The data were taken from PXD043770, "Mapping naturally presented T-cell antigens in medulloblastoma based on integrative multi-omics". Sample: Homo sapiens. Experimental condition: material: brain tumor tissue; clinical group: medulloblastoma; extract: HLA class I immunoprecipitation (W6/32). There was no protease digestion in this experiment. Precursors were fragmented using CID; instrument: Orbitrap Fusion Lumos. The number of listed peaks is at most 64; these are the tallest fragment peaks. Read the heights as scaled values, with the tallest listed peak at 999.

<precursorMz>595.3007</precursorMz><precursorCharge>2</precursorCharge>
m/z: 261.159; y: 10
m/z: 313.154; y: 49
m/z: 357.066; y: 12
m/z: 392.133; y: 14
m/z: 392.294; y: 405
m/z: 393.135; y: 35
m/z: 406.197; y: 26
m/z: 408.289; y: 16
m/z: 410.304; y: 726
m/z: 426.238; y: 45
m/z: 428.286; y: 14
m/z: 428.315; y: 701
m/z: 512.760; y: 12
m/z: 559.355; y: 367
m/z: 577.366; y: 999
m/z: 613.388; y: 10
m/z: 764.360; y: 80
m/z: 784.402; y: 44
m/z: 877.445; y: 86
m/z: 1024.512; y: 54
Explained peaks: y2+ +FF = 313.154, y3+ +I = 426.238, y6+ +PNF = 784.402, b3+ +IYE = 406.197, b6+ +PNF = 764.360, b7+ +I = 877.445, b8+ +F = 1024.512
Plausible peptides:
* IYEPNFIFF (90%)
Modifications: none
Chemical formula: C62H80N10O14
Mass error: +1.1 ppm
Share of listed intensity explained: 10%
Bonds covered: 4 of 8
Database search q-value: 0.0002
Source protein: Splicing factor 3B subunit 2 (SF3B2, Q13435)
Species: Homo sapiens
Measured neutral mass: 1188.587 Da
Residues whose order the peaks leave open: I1-E3, P4-F6